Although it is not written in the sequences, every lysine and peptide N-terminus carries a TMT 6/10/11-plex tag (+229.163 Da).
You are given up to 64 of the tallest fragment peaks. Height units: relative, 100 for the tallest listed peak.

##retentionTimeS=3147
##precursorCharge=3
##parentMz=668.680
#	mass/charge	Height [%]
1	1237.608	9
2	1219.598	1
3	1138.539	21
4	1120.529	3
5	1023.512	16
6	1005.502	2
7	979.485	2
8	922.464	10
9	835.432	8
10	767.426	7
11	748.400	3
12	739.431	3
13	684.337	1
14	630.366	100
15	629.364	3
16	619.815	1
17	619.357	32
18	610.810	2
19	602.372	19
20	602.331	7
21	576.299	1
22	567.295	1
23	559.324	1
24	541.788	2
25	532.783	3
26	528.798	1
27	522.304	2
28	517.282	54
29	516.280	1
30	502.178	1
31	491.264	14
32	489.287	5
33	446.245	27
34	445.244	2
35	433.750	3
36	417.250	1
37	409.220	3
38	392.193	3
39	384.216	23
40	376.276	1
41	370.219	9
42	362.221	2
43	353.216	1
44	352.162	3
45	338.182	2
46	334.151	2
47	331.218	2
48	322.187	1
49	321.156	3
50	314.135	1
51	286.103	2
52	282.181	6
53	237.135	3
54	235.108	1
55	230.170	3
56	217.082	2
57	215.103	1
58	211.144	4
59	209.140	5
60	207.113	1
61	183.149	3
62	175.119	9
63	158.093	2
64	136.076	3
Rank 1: TDALHVDTSSEPLAYR (firm, 99%)
PTMs: only the fixed ones
Theoretical neutral mass: 2003.0163 Da
Matched intensity: 93%
Bonds covered: 15 of 15
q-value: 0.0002
Measured neutral mass: 2003.018 Da
Labelled peaks: 136.076 [immonium Y], 158.093 [y1-17], 175.119 [y1], 183.149 [internal-PL-28], 207.113 [internal-AY-28], 209.140 [internal-HV-28], 211.144 [internal-PL], 215.103 [internal-VD], 217.082 [internal-DT], 230.170 [intact tag], 235.108 [internal-AY], 237.135 [internal-HV], 282.181 [internal-PLA], 314.135 [internal-SEP], 321.156 [y2-17], 322.187 [internal-ALH], 331.218 [b1], 338.182 [y2], 352.162 [internal-HVD], 384.216 [b5(2+)], 392.193 [y3-17], 409.220 [y3], 433.750 [b6(2+)], 445.244 [internal-PLAY], 446.245 [b2], 489.287 [a3], 491.264 [b7(2+)], 517.282 [b3], 522.304 [y4], 532.783 [b8-18(2+)], 541.788 [b8(2+)], 576.299 [b9-18(2+)], 602.331 [y5-17], 602.372 [a4], 619.357 [y5], 619.815 [b10-18(2+)], 630.366 [b4], 684.337 [b11-18(2+)], 739.431 [a5], 748.400 [y6], 767.426 [b5], 835.432 [y7], 922.464 [y8], 1005.502 [y9-18], 1023.512 [y9], 1120.529 [y10-18], 1138.539 [y10], 1219.598 [y11-18], 1237.608 [y11]

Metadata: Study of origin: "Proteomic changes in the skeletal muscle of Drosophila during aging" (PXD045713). This sample is of Drosophila melanogaster origin. The sample: run type: fraction series; strain: w1118; material: thorax (skeletal muscle), male; mixed conditions: age 1 week and 8 weeks; fraction: 8. The proteins were cleaved with trypsin. Spectra from Orbitrap Fusion, fragmentation method HCD.